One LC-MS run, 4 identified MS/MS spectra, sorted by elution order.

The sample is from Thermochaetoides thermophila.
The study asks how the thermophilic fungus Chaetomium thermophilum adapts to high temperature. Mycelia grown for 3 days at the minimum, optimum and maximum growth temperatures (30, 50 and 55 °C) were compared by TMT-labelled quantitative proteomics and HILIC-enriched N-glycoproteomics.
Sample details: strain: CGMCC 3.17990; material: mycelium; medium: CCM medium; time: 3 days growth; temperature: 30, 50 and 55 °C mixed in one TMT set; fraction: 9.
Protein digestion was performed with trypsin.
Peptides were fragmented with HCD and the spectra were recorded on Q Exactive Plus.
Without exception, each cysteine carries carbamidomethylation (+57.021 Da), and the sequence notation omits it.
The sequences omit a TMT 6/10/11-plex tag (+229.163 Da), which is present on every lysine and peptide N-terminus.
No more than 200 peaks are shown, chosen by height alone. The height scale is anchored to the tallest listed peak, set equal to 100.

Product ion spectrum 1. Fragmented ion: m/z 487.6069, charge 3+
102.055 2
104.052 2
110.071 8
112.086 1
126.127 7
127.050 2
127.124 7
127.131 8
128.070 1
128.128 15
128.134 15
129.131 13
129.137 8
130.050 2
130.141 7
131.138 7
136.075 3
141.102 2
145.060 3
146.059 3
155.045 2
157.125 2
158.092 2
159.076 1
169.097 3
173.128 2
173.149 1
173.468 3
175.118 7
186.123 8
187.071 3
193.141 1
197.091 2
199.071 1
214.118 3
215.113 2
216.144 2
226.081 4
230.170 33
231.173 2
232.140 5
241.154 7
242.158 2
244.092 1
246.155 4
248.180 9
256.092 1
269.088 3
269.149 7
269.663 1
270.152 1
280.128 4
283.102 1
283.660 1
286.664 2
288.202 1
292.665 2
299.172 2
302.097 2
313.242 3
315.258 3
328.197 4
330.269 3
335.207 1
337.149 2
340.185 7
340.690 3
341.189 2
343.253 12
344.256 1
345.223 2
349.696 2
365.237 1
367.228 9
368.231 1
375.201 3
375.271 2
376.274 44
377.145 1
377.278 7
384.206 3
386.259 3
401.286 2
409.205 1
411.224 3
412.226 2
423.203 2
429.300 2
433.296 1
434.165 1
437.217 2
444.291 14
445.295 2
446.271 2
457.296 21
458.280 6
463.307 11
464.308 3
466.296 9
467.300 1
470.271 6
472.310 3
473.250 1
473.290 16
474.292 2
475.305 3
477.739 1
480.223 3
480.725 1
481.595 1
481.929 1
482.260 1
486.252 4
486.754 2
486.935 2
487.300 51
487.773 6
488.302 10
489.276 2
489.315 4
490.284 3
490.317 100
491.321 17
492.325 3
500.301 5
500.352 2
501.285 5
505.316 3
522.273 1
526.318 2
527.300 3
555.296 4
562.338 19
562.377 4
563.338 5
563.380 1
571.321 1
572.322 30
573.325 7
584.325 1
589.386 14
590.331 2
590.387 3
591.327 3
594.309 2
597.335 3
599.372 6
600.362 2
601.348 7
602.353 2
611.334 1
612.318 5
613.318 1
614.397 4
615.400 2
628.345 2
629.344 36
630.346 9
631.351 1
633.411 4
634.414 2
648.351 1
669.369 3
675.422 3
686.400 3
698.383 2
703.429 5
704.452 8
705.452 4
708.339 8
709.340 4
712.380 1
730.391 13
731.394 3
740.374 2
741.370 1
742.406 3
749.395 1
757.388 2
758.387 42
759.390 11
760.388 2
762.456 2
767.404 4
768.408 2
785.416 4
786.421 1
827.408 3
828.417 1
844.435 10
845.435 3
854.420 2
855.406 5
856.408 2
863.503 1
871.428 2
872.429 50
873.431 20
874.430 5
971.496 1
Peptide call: LNN[Deamidated]GENVNK
Reliability: 85%
Also possible: LN[Deamidated]NGENVNK (10%)
Intensity explained: 59% | Bond coverage: 8 of 8 | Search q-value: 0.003 | Neutral mass: 1459.799 Da
Peak assignments under the best match:
mz,ion
490.317,y2
872.429,b6
376.274,y1
758.387,b5
629.344,b4
230.170,tag ion
572.322,b3
457.296,b2
873.431,b6 13C
491.321,y2 13C
473.290,y2-NH3
128.128,reporter ion
128.134,reporter ion
589.386,y3
730.391,a5
129.131,reporter ion
343.253,b1
759.390,b5 13C
844.435,a6
630.346,b4 13C
186.123,internal NV-CO
129.137,reporter ion
127.131,reporter ion
601.348,a4
127.124,reporter ion
131.138,reporter ion
130.141,reporter ion
573.325,b3 13C
126.127,reporter ion
377.278,y1 13C
703.429,y4
855.406,b6-NH3
874.430,b6 13C2
612.318,b4-NH3
226.081,internal EN-H2O
555.296,b3-NH3
731.394,a5 13C
472.310,y2-H2O
187.071,internal GE
315.258,a1
845.435,a6 13C
686.400,y4-NH3
590.387,y3 13C
214.118,internal NV
492.325,y2 13C2
854.420,b6-H2O
102.055,imm(E)
231.173,tag ion 13C
760.388,b5 13C2
474.292,y2-NH3 13C
740.374,b5-H2O
602.353,a4 13C
302.097,internal N[Deamidated]GE
856.408,b6-NH3 13C
429.300,a2
613.318,b4-NH3 13C
971.496,b7
631.351,b4 13C2
244.092,internal EN
344.256,b1 13C
611.334,b4-H2O
159.076,internal GE-CO

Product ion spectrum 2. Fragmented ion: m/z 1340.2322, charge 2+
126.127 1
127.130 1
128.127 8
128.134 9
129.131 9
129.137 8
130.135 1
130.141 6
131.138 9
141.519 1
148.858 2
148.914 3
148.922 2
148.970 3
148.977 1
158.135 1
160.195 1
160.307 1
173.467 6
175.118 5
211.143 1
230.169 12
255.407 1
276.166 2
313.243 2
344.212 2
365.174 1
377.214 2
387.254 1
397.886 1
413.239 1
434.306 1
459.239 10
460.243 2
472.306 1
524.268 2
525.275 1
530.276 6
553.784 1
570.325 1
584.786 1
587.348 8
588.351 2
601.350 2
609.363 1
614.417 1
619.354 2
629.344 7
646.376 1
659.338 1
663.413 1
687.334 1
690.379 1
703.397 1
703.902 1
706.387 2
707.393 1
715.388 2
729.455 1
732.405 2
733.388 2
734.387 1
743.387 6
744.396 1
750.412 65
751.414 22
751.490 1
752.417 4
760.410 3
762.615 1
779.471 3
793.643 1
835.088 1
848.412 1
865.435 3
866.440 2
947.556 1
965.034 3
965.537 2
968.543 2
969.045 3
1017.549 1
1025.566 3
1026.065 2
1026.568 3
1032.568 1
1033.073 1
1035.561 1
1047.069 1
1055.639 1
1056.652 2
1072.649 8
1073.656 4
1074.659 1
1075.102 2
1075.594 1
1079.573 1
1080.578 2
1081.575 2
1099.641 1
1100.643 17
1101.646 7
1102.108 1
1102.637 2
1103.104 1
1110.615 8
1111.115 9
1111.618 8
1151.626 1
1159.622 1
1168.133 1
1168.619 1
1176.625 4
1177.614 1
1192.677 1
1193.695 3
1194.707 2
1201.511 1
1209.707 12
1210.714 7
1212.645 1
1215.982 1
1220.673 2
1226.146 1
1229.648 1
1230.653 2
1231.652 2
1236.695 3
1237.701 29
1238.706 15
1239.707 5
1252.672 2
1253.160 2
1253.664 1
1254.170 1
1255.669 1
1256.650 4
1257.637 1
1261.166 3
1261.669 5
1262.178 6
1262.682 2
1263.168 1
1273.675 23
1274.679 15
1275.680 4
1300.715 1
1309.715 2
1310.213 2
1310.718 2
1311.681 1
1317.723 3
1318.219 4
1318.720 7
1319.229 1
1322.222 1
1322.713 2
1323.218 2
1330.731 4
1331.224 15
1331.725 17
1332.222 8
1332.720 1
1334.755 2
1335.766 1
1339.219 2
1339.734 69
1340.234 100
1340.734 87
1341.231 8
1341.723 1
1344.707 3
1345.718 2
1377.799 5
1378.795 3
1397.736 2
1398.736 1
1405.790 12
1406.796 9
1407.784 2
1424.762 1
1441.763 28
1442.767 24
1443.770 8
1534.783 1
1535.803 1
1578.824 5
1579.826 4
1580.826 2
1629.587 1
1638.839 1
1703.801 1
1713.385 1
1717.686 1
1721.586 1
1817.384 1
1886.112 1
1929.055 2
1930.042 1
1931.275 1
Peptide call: NDAVNKHPAPPTIDYPLTTR as its M+1 isotope
Reliability: 99%
Intensity explained: 86% | Bond coverage: 17 of 19 | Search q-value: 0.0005 | Neutral mass: 2678.450 Da (M+1 peak)
Peak assignments:
mz,ion
1340.234,p²⁺ 13C
1340.734,p²⁺ 13C2
1339.734,p²⁺
750.412,y6
1237.701,b7
1441.763,y13
1442.767,y13 13C
1273.675,y11
751.414,y6 13C
1331.725,p-NH3²⁺ 13C
1100.643,b6
1331.224,p-NH3²⁺
1238.706,b7 13C
1274.679,y11 13C
230.169,tag ion
1209.707,a7
1405.790,b9
459.239,b2
131.138,reporter ion
129.131,reporter ion
1406.796,b9 13C
128.134,reporter ion
1111.115,y18²⁺ 13C
1072.649,a6
129.137,reporter ion
1111.618,y18²⁺ 13C2
1332.222,p-NH3²⁺ 13C2
1110.615,y18²⁺
128.127,reporter ion
1443.770,y13 13C2
587.348,y5
1341.231,p²⁺ 13C3
1101.646,b6 13C
1210.714,a7 13C
1318.720,b8-NH3 13C
629.344,b4
130.141,reporter ion
530.276,b3
743.387,b5
1377.799,a9
175.118,y1
1578.824,y14
1239.707,b7 13C2
1275.680,y11 13C2
1579.826,y14 13C
752.417,y6 13C2
1330.731,p-H2O²⁺
1073.656,a6 13C
1176.625,y10
1256.650,y11-NH3
1344.707,y12
1025.566,y16²⁺
1317.723,b8-NH3
965.034,b14²⁺
865.435,y7
969.045,y15²⁺ 13C
1378.795,a9 13C
1026.568,y16²⁺ 13C2
377.214,y3
1252.672,b19²⁺
732.405,y6-H2O
733.388,y6-NH3
1220.673,b7-NH3
965.537,b14²⁺ 13C
460.243,b2 13C
1929.055,b14
524.268,internal PPTID
1080.578,y9 13C
1026.065,y16²⁺ 13C
1334.755,b8
1345.718,y12 13C
866.440,y7 13C
344.212,b1
276.166,y2
588.351,y5 13C
1075.102,y17²⁺
1580.826,y14 13C2
601.350,a4
968.543,y15²⁺
715.388,a5
1081.575,y9 13C2
570.325,y5-NH3
1074.659,a6 13C2
1151.626,b17²⁺
1255.669,y11-H2O
744.396,b5 13C
1168.133,y19²⁺
127.130,reporter ion
609.363,internal NKH
1079.573,y9
126.127,reporter ion
1930.042,b14 13C
525.275,internal PPTID 13C
1335.766,b8 13C
130.135,reporter ion
1159.622,y19-NH3²⁺
413.239,internal PLTT
687.334,internal PPTIDY
848.412,y7-NH3
211.143,internal PL
663.413,internal KHPA
1102.108,y18-NH3²⁺
472.306,internal NK
1332.720,p-NH3²⁺ 13C3
734.387,y6-NH3 13C
1075.594,y17²⁺ 13C

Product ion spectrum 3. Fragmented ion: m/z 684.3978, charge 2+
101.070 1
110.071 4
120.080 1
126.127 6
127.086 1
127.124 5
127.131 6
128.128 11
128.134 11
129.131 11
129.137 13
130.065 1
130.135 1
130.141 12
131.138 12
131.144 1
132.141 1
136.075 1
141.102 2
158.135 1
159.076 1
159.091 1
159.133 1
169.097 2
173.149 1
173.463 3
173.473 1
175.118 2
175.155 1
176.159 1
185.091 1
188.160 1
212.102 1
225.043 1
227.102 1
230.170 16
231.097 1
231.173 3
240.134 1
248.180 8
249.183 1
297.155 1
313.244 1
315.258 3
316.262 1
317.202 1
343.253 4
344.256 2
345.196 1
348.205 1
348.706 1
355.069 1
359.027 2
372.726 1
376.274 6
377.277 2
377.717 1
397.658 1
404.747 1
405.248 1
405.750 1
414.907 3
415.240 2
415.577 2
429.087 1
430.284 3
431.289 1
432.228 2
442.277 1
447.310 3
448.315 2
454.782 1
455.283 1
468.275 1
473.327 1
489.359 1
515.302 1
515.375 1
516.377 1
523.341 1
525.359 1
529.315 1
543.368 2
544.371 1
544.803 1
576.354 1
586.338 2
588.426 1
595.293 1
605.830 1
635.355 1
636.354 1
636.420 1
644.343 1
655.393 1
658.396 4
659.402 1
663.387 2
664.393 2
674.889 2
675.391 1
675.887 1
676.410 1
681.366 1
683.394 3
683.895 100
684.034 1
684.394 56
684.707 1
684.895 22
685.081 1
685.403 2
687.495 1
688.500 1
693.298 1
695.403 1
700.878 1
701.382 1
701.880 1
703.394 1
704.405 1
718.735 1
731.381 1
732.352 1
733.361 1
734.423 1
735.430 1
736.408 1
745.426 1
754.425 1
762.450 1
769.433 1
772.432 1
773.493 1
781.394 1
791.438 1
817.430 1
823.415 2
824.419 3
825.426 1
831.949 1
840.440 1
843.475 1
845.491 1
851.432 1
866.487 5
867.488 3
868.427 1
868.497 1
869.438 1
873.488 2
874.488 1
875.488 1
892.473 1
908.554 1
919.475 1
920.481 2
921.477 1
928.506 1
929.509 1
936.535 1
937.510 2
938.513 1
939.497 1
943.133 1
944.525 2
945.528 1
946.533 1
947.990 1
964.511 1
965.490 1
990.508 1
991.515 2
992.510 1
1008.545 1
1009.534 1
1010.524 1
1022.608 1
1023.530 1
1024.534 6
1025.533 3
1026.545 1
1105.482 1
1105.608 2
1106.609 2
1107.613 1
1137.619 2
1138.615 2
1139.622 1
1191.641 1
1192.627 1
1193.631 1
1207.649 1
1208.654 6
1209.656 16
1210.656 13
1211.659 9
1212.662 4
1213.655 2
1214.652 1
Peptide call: LSLCSEAK as its M+2 isotope
Reliability: 99%
Intensity explained: 64% | Bond coverage: 7 of 7 | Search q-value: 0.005 | Neutral mass: 1366.781 Da (M+2 peak)
Peak assignments:
mz,ion
683.895,p²⁺ 13C
684.394,p²⁺ 13C2
684.895,p²⁺ 13C3
230.170,tag ion
129.137,reporter ion
131.138,reporter ion
130.141,reporter ion
128.128,reporter ion
129.131,reporter ion
128.134,reporter ion
376.274,y1
126.127,reporter ion
1024.534,y7 13C
127.131,reporter ion
127.124,reporter ion
343.253,b1
430.284,b2
447.310,y2
824.419,y5 13C
683.394,p²⁺
1025.533,y7 13C2
231.173,tag ion 13C
315.258,a1
920.481,b6 13C
663.387,y4
823.415,y5
448.315,y2 13C
991.515,b7 13C
344.256,b1 13C
377.277,y1 13C
664.393,y4 13C
543.368,b3
130.135,reporter ion
544.371,b3 13C
921.477,b6 13C2
919.475,b6
825.426,y5 13C2
1023.530,y7
131.144,reporter ion
132.141,reporter ion 13C
703.394,b4
576.354,y3
431.289,b2 13C
992.510,b7 13C2
1026.545,y7 13C3
316.262,a1 13C
990.508,b7
516.377,a3 13C
515.375,a3
525.359,b3-H2O

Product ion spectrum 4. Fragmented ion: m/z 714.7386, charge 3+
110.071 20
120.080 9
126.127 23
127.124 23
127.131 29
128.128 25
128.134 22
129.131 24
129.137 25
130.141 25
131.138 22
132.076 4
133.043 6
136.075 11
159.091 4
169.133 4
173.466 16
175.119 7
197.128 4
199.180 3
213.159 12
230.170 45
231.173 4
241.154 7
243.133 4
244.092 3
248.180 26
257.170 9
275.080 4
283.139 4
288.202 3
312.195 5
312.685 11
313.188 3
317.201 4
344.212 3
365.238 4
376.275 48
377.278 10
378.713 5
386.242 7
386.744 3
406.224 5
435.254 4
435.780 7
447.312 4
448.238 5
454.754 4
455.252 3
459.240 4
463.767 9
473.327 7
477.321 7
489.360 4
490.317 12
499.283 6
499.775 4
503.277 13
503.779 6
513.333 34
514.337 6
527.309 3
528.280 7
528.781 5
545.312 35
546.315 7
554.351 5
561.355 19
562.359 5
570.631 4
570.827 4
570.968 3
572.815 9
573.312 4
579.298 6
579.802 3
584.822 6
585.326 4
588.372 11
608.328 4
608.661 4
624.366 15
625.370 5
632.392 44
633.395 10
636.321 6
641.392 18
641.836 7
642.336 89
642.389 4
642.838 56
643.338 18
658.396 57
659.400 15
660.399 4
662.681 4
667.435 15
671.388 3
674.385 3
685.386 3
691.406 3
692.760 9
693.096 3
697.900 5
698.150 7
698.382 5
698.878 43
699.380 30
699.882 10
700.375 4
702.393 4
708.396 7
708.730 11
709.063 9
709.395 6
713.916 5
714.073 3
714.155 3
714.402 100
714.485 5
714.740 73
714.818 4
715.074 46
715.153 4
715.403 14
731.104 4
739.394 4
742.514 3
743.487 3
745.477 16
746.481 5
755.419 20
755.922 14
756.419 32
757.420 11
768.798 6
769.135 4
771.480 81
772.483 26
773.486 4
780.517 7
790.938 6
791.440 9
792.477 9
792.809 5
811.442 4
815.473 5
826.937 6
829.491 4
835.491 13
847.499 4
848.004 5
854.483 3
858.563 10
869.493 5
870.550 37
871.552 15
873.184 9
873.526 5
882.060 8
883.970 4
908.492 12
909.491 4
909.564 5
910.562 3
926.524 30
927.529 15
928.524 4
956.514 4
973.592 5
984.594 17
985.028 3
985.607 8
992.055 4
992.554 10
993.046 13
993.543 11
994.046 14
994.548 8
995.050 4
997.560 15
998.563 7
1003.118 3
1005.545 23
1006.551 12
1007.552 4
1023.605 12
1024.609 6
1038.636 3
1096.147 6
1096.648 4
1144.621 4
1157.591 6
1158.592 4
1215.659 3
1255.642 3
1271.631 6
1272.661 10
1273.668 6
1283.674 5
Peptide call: SIDILVNCAGLDQHK as its M+1 isotope
Reliability: 90%
Intensity explained: 42% | Bond coverage: 13 of 14 | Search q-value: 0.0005 | Neutral mass: 2141.194 Da (M+1 peak)
Peak assignments:
mz,ion
771.480,b5
658.396,b4
376.275,y1
230.170,tag ion
870.550,b6
545.312,b3
513.333,y2
756.419,y4
926.524,y6
127.131,reporter ion
772.483,b5 13C
130.141,reporter ion
128.128,reporter ion
129.137,reporter ion
129.131,reporter ion
127.124,reporter ion
126.127,reporter ion
131.138,reporter ion
128.134,reporter ion
110.071,imm(H)
641.392,y3
984.594,b7
624.366,y3-NH3
927.529,y6 13C
871.552,b6 13C
997.560,y7
659.400,b4 13C
213.159,internal LV
708.730,p-H2O³⁺ 13C
757.420,y4 13C
312.685,y3-NH3²⁺
377.278,y1 13C
709.063,p-H2O³⁺ 13C2
257.170,y2²⁺
463.767,y6²⁺
546.315,b3 13C
998.563,y7 13C
708.396,p-H2O³⁺
709.395,p-H2O³⁺ 13C3
514.337,y2 13C
1271.631,y9
1157.591,y8
133.043,imm(C(cam))
499.283,y7²⁺
636.321,y9²⁺
579.298,y8²⁺
378.713,y4²⁺
625.370,y3-NH3 13C
231.173,tag ion 13C
275.080,internal NC
317.201,b1
1158.592,y8 13C
660.399,b4 13C2
739.394,y4-NH3
773.486,b5 13C2
1144.621,b8
435.254,y5²⁺
579.802,y8²⁺ 13C
313.188,y3-NH3²⁺ 13C
1215.659,b9
743.487,a5
1255.642,b10-NH3
244.092,internal DQ